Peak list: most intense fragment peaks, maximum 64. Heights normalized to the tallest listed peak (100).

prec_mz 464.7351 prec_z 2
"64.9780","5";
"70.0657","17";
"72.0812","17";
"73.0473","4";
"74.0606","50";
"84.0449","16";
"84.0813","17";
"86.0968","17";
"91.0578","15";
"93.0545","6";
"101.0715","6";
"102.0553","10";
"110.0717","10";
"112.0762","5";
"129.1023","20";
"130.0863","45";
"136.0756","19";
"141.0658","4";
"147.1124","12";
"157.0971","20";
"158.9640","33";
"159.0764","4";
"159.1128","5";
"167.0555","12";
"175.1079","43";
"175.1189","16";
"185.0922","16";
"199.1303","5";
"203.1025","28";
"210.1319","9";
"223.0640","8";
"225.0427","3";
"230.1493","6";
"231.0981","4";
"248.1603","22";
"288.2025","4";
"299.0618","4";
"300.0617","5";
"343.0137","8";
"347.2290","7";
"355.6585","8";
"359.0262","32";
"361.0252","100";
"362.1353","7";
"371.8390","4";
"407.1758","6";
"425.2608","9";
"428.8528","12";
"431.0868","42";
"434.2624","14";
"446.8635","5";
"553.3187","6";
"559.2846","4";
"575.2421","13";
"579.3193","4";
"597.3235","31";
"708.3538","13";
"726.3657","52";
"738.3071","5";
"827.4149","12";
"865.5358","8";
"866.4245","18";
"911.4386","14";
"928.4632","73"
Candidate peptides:
* TTEYSVTK (0.99)
Theoretical neutral mass: 927.4549 Da
Matched intensity: 50%
Order taken from the database: none
Ion assignments:
928.4632  parent
726.3657  y6
74.0606  a1
130.0863  y1-NH3
175.1079  a2
597.3235  y5
203.1025  b2
248.1603  y2
129.1023  y1-H2O
136.0756  imm(Y)
72.0812  imm(V)
84.0813  imm(K-NH3)
185.0922  b2-H2O
84.0449  imm(E-H2O)
434.2624  y4
708.3538  y6-H2O
827.4149  y7
147.1124  y1
102.0553  imm(E)
347.2290  y3
230.1493  y2-H2O
579.3193  y5-H2O

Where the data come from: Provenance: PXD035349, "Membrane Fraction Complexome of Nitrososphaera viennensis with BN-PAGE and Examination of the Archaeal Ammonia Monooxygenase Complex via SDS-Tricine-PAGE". Source species: Nitrososphaera viennensis EN76. Sample details: strain: EN76; material: membrane fraction; medium: freshwater medium with ammonium chloride and pyruvate; setting: continuous bioreactor culture; extract: n-dodecyl-beta-D-maltoside solubilised membrane proteins, gel bands. Digest: trypsin. Instrument = Q Exactive HF. Note that fragments of known charge are reported as if singly charged.